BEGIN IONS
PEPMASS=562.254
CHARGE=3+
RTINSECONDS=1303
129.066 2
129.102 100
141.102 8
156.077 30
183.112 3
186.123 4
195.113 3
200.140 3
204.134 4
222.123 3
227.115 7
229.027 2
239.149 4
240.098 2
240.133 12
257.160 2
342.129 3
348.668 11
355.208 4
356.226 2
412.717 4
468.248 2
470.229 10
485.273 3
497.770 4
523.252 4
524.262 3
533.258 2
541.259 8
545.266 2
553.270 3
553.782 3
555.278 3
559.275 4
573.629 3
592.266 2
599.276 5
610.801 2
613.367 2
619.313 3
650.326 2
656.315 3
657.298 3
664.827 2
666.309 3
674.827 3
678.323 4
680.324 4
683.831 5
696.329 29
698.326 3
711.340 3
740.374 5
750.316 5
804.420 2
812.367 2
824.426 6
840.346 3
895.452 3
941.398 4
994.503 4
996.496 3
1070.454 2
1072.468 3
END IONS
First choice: (cam)-KADDKETC(cam)FAEEGK 25%; alternatively K(cam)ADDKETC(cam)FAEEGK 10%; alternatively none of these 65%
The site of the modification is ambiguous.
Interpreted peaks (best match): y1-H2O = 129.102 | b1 = 186.123 | y2 = 204.134 | b2-H2O = 239.149 | b2-NH3 = 240.133 | b2 = 257.160 | y5 = 533.258 | y11++ = 657.298 | y6 = 680.324 | y13++ = 750.316 | y7 = 840.346 | y8 = 941.398 | y9 = 1070.454

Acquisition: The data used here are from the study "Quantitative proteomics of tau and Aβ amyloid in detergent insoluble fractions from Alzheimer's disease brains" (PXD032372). Source organism: Homo sapiens. Recorded for this sample: material: frontal cortex; clinical group: Alzheimer's disease. Protein cleavage by Lys-N. Spectra from Orbitrap Eclipse, fragmentation method HCD.